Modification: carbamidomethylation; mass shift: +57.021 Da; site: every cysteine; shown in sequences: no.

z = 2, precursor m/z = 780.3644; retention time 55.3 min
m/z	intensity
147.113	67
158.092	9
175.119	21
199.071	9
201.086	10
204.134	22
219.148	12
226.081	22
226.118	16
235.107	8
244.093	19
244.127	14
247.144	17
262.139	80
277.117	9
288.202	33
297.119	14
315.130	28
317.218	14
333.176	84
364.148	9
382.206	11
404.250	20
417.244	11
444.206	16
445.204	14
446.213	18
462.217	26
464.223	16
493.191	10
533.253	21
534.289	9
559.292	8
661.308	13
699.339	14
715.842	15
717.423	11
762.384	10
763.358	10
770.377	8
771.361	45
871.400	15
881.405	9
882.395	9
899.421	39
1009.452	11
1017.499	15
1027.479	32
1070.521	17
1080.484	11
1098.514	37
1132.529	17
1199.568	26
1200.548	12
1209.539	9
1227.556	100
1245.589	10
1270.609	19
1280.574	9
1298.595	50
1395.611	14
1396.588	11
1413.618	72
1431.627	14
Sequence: ENAIDRAEQAEADK - 0.55 / ENALDRAEQAEADK - 0.45
Mass alone cannot separate the I and L versions.
Peak identities (best match):
- 147.113: y1
- 201.086: internal AE
- 226.081: b2-H2O
- 244.093: b2
- 244.127: y2-H2O
- 262.139: y2
- 297.119: b3-H2O
- 315.130: b3
- 333.176: y3
- 444.206: y4-H2O
- 462.217: y4
- 533.253: y5
- 661.308: y6
- 699.339: b6
- 715.842: y13^2+
- 770.377: b7
- 771.361: parent-H2O^2+
- 881.405: b8-H2O
- 882.395: b8-NH3
- 899.421: b8
- 1017.499: y9
- 1027.479: b9
- 1070.521: a10
- 1098.514: b10
- 1132.529: y10
- 1199.568: a11
- 1209.539: b11-H2O
- 1227.556: b11
- 1280.574: b12-H2O
- 1298.595: b12
- 1395.611: b13-H2O
- 1396.588: b13-NH3
- 1413.618: b13

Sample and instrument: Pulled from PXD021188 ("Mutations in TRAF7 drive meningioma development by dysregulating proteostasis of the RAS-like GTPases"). In terms of species, the sample is from Homo sapiens. Proteins were proteolysed with trypsin. Spectra from Q Exactive HF.